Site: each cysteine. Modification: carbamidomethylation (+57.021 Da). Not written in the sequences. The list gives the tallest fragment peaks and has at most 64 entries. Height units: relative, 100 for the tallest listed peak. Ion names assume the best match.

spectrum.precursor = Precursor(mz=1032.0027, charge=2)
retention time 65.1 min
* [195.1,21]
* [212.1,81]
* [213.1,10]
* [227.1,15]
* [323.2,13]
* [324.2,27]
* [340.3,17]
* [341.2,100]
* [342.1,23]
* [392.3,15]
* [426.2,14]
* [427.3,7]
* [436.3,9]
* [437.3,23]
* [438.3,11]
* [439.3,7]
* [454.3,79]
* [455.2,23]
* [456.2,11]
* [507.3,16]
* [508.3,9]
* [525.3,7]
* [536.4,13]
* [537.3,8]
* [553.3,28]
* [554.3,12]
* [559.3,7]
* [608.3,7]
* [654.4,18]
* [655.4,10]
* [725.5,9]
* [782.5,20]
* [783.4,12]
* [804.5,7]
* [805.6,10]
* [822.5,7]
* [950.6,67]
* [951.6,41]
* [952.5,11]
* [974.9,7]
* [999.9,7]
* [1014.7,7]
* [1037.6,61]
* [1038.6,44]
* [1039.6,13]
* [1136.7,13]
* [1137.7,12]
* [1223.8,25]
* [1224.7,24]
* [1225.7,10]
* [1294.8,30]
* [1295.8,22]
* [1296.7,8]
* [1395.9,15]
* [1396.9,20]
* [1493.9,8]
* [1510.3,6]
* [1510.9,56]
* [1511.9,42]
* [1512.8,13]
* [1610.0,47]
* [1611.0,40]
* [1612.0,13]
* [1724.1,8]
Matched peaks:
* 392.3 = y4
* 507.3 = y5
* 654.4 = y6
* 725.5 = y7
* 782.5 = y8
* 950.6 = y10
* 1037.6 = y11
* 1136.7 = y12
* 1223.8 = y13
* 1294.8 = y14
* 1395.9 = y15
* 1510.9 = y16
* 1610.0 = y17
* 805.6 = y17(2+)
* 974.9 = y20(2+)
* 212.1 = b2
* 341.2 = b3
* 454.3 = b4
* 553.3 = b5
* 1493.9 = y16-NH3
* 195.1 = b2-NH3
* 323.2 = b3-H2O
* 324.2 = b3-NH3
* 436.3 = b4-H2O
* 437.3 = b4-NH3
* 536.4 = b5-NH3
* 822.5 = b8-H2O
* 426.2 = a4
* 525.3 = a5
* 455.2 = b4 iso1
* 554.3 = b5 iso1
* 655.4 = y6 iso1
* 783.4 = y8 iso1
* 951.6 = y10 iso1
* 1038.6 = y11 iso1
* 1224.7 = y13 iso1
* 1295.8 = y14 iso1
* 1511.9 = y16 iso1
* 1611.0 = y17 iso1
Interpretation: NPEIVN(+0.98)TASVSPAGAFDASSK [0.85]
Modifications: deamidation on N6
Chemical formula: C88H139N23O34
Mass error: +2.6 ppm
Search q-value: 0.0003
Order not shown by the fragments: P12-A13, A18-K21

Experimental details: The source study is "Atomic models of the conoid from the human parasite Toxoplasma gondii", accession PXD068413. This sample is of Toxoplasma gondii origin. The proteins were cleaved with trypsin. Acquisition instrument: Orbitrap Eclipse. Fragment masses are of low resolution, good to about 0.5 m/z.